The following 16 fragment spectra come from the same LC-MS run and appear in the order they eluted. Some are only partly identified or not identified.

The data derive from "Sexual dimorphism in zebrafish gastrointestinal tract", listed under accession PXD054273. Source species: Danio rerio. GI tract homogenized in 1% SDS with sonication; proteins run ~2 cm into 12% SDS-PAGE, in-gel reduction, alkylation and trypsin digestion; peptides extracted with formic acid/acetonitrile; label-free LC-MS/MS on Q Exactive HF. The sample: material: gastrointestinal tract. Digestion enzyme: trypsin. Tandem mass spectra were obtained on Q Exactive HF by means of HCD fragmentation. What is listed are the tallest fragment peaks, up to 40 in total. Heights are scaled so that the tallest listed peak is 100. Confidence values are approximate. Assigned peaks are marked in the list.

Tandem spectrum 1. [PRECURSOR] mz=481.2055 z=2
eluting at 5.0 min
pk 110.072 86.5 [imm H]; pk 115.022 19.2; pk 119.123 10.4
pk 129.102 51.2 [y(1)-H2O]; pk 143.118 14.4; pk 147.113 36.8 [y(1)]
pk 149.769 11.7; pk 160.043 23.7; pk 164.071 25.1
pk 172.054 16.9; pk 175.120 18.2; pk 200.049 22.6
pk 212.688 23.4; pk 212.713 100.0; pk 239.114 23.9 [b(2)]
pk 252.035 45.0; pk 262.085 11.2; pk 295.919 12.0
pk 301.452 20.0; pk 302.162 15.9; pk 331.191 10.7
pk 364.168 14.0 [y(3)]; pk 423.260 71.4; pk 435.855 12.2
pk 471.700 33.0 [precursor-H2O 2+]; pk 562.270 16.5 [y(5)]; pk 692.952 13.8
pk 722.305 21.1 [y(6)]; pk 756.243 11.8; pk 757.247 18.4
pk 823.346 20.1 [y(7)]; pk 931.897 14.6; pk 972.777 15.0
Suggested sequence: HTC(+57.02)PTC(+57.02)GK via the M+1 peak
Certainty: confident
Molecular formula: C37H61N13O13S2
From protein: Zinc finger protein 576.2 isoform X1 (znf576.2, A0AC58HGZ2)
Order not shown by the fragments: P4-T5, C6-G7

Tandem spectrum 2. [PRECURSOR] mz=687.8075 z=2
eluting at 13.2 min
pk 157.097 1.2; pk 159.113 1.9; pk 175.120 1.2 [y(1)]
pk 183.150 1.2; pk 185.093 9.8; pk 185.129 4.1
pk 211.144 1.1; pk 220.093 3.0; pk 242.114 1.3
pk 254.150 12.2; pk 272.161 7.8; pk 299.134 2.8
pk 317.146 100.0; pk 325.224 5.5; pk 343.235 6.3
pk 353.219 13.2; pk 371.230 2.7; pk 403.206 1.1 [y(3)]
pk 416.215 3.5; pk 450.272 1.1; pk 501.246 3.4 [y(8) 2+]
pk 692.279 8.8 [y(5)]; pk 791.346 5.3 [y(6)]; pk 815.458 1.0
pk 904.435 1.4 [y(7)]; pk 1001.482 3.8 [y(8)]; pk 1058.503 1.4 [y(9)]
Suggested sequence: GDSGGPLVC(+57.02)ENNR
Certainty: fairly confident
Molecular formula: C53H87N19O22S
From protein: chymotrypsin (ctrb.1, Q7SX97)
Order not shown by the fragments: G1-G4, C9-E10

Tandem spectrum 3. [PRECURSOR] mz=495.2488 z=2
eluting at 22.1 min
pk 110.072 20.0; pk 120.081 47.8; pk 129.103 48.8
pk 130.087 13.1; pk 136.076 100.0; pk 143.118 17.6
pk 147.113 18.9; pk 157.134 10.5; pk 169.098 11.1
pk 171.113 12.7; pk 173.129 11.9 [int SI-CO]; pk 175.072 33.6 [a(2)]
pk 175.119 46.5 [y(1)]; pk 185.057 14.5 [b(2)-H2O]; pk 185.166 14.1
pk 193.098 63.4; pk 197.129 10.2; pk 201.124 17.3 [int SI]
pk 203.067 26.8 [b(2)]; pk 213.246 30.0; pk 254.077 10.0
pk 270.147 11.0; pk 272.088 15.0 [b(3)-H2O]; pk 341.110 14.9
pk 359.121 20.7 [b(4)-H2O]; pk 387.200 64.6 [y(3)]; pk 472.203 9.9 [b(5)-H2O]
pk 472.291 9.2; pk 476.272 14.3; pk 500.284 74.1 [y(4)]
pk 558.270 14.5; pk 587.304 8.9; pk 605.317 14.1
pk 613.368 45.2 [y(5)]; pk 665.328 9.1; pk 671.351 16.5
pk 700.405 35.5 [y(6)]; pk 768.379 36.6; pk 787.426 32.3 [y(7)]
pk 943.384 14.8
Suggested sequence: DSSSILPDR
Certainty: confident
Molecular formula: C40H68N12O17
Order not shown by the fragments: D1-S2, P7-D8

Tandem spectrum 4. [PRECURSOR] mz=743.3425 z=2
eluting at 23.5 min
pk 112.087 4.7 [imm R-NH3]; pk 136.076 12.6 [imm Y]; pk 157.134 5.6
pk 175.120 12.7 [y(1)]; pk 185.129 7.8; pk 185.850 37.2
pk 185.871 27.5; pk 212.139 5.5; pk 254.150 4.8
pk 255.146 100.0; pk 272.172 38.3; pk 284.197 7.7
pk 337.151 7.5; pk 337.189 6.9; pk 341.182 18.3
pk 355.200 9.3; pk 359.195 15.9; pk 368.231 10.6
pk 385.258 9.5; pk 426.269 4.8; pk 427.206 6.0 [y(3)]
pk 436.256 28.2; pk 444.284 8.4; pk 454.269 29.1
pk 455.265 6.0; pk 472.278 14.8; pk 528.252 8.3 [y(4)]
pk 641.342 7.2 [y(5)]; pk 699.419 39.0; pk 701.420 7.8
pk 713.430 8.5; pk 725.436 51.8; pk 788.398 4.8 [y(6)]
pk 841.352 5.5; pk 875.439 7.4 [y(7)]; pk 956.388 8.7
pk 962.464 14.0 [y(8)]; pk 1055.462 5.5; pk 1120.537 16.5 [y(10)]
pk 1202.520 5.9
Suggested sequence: GSGYGTSSFITHDR via the M+1 peak
Certainty: fairly confident
Molecular formula: C63H93N19O23
From protein: Meprin A subunit (mep1ba, B8JKC0)
Order not shown by the fragments: G1-Y4, G5-T6, H12-D13

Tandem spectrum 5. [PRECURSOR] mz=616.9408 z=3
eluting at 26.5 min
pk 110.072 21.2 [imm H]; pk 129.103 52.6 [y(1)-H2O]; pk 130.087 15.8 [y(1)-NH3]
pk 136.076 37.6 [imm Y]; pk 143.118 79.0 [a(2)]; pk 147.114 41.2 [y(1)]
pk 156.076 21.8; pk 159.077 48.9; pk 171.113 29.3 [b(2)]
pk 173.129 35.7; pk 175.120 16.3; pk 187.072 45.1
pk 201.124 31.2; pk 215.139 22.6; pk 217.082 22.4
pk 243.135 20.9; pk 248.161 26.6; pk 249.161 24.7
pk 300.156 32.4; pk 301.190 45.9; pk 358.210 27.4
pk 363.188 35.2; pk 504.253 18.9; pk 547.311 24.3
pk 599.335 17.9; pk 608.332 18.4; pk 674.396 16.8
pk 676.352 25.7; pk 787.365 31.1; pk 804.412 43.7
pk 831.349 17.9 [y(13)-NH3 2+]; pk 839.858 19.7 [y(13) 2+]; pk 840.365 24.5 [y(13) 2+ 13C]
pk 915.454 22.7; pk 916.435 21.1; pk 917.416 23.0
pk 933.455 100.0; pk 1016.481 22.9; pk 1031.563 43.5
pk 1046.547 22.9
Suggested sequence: AVNQENEHLMEDYEK
Certainty: tentative

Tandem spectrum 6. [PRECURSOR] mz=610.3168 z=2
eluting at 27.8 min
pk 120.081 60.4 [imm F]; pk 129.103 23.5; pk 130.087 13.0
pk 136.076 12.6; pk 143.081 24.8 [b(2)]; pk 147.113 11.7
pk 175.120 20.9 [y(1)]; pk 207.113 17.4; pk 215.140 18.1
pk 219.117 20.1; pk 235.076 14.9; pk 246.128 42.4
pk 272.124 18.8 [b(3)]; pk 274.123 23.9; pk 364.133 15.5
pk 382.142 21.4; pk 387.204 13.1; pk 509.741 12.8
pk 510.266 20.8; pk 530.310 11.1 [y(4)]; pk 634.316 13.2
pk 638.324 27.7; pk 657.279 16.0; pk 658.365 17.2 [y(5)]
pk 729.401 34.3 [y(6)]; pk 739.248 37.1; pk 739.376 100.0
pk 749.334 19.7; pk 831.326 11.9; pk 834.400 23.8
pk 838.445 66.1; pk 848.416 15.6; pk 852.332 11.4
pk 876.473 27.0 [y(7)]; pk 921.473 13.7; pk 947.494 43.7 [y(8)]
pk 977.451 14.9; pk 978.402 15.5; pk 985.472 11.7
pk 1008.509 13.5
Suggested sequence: AAEAFAQLNQR via the M+1 peak
Certainty: confident
Molecular formula: C52H83N17O17
From protein: Epidermal growth factor receptor kinase substrate 8-like protein 2 isoform X1 (eps8l2, A0AC58IWP4)
Order not shown by the fragments: L8-Q10

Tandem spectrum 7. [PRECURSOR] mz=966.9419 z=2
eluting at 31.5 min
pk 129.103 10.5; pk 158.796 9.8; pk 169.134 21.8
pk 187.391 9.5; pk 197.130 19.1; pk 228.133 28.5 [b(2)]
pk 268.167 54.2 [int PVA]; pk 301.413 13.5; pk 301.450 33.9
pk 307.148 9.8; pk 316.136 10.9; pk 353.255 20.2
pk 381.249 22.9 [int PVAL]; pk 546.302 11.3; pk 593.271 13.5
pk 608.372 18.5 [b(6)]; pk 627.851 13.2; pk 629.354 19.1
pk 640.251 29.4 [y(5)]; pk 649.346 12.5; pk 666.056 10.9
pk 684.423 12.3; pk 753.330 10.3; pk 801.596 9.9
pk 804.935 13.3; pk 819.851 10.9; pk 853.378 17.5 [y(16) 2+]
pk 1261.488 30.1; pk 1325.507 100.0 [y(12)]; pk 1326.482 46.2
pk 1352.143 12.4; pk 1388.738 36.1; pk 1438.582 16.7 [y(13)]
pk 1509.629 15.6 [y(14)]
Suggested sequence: VQPVALPNGC(+57.02)AADGTM(+15.99)C(+57.02)R
Certainty: fairly confident
Molecular formula: C77H129N25O27S3
Order not shown by the fragments: V1-Q2, P3-V4, P7-D13, G14-R18

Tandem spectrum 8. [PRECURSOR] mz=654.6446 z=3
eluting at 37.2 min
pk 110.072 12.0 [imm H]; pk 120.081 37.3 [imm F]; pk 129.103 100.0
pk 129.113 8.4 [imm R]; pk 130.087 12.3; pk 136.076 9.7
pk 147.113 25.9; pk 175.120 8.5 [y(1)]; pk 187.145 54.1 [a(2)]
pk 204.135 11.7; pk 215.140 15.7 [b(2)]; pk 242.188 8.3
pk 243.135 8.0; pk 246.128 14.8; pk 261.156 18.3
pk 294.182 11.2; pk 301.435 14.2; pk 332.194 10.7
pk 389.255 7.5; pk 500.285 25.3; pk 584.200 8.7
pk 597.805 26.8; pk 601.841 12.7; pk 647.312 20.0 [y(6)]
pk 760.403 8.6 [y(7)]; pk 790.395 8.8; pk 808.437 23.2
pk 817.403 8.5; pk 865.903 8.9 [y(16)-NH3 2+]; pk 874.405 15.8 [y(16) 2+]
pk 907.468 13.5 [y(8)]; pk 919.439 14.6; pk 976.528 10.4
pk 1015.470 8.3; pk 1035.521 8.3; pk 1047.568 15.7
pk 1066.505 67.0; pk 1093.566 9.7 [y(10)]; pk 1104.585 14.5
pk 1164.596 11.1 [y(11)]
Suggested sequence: TIDSDEHASVFLSNGP(+15.99)TR
Certainty: doubtful

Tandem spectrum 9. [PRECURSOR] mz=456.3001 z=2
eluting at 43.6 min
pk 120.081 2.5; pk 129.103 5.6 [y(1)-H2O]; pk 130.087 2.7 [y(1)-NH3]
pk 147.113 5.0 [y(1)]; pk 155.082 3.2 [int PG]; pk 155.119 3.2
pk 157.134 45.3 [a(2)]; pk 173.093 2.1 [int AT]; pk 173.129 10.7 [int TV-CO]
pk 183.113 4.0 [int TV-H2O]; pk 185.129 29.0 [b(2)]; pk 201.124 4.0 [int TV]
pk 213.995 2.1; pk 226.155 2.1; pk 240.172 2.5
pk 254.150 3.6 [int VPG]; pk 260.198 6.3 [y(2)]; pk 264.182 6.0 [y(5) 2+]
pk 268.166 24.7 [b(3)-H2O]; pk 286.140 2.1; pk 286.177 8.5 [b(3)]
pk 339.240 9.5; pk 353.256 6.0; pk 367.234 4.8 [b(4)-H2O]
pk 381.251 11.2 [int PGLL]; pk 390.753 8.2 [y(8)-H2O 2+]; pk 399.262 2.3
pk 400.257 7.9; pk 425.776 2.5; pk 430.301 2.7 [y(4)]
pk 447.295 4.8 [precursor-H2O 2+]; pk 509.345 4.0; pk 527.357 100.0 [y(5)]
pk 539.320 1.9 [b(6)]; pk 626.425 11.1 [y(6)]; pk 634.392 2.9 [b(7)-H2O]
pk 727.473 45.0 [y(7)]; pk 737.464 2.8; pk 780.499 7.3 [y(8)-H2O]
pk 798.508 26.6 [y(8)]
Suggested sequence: LATVPGLLK
Certainty: confident
Molecular formula: C43H78N10O11
From protein: Myeloid-associated differentiation marker homolog-like (zgc:77748, Q6P5K9)
Order not shown by the fragments: none

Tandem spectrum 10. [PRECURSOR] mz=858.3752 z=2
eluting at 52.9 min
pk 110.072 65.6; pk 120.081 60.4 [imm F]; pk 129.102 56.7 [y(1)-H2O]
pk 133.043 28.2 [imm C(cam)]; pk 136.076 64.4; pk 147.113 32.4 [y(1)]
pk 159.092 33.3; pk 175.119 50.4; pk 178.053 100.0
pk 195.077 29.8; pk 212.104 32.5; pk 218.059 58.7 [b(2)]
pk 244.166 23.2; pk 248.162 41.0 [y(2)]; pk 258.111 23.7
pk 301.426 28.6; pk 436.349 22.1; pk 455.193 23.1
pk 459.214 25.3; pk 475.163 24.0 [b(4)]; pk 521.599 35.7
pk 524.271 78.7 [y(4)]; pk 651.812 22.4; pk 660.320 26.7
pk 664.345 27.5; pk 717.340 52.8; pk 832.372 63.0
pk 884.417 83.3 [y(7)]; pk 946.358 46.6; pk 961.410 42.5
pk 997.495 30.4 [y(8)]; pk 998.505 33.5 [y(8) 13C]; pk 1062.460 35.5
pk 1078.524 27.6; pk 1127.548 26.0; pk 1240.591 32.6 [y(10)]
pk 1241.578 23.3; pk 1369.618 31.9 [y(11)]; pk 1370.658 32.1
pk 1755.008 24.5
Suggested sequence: GC(+57.02)QENEIC(+57.02)TVFETK via the M+1 peak
Certainty: confident
Molecular formula: C70H111N19O27S2
From protein: Zonadhesin, like isoform X1 (zanl, A0AC58FX22)
Order not shown by the fragments: G1-C2, N5-E6, C8-V10, F11-E12

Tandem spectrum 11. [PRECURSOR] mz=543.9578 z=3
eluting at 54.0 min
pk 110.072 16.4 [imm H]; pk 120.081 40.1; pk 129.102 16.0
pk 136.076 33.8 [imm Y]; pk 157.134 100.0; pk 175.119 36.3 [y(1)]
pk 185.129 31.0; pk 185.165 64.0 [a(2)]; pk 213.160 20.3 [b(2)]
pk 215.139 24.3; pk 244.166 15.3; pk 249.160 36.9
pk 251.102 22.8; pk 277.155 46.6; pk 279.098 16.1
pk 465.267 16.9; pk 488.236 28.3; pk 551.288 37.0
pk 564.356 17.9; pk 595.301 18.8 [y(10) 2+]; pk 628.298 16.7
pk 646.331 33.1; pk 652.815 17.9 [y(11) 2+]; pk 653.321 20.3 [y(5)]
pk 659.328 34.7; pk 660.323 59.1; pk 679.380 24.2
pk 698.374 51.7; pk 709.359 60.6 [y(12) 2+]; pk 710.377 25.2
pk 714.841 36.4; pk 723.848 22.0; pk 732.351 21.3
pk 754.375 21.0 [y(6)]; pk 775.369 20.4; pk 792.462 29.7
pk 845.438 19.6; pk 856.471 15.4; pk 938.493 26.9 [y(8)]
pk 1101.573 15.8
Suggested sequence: LVIDGH(+57.02)AITVYSER
Certainty: leaning

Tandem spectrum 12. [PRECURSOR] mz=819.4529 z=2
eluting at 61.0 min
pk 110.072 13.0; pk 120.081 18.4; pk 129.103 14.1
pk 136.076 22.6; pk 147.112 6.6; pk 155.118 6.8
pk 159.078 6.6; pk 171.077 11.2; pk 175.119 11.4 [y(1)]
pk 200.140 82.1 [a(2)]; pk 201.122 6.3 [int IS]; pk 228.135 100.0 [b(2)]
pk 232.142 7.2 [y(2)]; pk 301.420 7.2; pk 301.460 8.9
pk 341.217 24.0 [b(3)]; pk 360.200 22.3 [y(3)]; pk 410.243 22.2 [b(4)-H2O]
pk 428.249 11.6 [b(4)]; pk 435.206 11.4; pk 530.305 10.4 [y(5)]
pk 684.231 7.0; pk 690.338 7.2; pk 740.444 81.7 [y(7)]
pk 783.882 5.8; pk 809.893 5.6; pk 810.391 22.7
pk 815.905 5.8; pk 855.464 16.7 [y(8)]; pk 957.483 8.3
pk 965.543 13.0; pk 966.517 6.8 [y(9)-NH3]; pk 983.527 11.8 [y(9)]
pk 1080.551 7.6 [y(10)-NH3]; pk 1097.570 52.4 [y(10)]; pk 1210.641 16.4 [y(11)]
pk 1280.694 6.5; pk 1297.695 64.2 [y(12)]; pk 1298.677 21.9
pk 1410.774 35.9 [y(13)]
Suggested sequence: (+57.02)-AVISINQDPLGIQGR
Certainty: leaning

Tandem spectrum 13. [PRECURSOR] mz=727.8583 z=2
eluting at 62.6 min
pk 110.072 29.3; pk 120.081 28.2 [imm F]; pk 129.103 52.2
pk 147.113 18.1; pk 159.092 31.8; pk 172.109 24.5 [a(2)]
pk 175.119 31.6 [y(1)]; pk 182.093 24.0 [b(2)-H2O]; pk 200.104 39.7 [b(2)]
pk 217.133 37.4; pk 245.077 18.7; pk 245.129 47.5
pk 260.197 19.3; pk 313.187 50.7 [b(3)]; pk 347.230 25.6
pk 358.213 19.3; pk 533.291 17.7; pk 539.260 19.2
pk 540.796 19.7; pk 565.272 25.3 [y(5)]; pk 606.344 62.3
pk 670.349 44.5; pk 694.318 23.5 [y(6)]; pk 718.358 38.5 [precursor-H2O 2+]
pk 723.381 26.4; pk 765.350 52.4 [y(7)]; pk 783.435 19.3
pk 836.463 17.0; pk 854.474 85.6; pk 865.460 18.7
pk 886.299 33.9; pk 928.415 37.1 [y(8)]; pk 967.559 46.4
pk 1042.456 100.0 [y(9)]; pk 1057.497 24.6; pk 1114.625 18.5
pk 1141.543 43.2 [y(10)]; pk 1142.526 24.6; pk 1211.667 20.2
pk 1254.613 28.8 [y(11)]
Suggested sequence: QALVNYAEAFGDR via the M+1 peak
Certainty: confident
Molecular formula: C64H96N18O21
From protein: Cytochrome P450 2K16 (cyp2k16, A0A0R4IQ63)
Order not shown by the fragments: Q1-A2, A9-D12

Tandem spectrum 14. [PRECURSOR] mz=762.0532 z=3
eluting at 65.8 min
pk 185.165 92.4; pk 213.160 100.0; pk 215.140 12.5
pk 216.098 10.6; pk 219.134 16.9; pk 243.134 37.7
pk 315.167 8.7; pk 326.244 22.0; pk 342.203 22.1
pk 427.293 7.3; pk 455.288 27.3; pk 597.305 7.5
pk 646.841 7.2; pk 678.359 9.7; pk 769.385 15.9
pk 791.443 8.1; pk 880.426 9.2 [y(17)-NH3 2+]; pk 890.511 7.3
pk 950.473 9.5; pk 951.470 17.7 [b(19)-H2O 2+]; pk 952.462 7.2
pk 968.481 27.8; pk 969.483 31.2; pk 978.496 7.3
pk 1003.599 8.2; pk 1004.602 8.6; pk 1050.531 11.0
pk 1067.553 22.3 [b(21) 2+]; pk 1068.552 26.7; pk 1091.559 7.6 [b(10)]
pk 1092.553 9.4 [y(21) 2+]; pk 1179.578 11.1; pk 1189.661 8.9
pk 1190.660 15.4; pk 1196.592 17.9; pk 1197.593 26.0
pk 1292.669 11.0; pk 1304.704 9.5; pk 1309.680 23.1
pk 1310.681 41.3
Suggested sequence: VAQAHEDIINSPGASGKMILTM via the M+1 peak
Certainty: tentative

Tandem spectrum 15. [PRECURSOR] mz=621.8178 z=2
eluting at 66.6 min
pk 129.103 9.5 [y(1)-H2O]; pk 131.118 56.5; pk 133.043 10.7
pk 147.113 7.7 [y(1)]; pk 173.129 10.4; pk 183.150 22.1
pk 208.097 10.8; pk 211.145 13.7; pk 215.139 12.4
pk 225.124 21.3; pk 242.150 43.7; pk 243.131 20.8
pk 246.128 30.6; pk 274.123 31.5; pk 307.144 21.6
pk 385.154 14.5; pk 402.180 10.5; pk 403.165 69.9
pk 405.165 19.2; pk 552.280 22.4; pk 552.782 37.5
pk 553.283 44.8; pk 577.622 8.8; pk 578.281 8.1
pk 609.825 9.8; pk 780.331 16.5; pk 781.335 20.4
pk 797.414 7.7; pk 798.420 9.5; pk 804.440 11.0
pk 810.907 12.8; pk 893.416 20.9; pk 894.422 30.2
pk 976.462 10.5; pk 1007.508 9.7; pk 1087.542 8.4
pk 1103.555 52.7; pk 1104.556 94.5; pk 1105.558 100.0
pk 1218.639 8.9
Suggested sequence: LGLM(+15.99)EMVAFSK via the M+1 peak
Certainty: doubtful
Could also be: LGLMEM(+15.99)VAFSK via the M+1 peak [doubtful]
Localization is not certain.

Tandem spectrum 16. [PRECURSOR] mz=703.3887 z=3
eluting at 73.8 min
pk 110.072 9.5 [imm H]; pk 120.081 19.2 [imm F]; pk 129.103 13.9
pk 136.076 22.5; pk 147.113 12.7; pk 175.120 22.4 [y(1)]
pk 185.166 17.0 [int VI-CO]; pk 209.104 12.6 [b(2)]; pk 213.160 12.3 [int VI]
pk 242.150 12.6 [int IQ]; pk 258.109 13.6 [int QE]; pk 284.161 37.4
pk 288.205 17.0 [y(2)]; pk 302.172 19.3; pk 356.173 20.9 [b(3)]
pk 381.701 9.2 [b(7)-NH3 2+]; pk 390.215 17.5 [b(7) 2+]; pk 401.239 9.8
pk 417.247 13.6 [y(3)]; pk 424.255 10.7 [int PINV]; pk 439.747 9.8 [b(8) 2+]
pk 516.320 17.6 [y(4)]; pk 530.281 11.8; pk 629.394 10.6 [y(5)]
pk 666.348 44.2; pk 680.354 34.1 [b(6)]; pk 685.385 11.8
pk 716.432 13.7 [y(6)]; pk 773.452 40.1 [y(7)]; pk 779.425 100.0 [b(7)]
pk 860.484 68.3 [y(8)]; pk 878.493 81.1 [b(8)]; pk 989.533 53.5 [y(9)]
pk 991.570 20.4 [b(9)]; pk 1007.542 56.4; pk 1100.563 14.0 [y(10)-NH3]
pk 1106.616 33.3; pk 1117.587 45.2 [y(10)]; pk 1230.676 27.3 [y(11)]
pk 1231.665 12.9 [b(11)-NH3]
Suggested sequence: AHFPINVVIQESGSLVEIR
Certainty: confident
Molecular formula: C95H154N26O28
From protein: Large ribosomal subunit protein uL6 (rpl9, Q6DRM3)
Order not shown by the fragments: A1-H2, P4-N6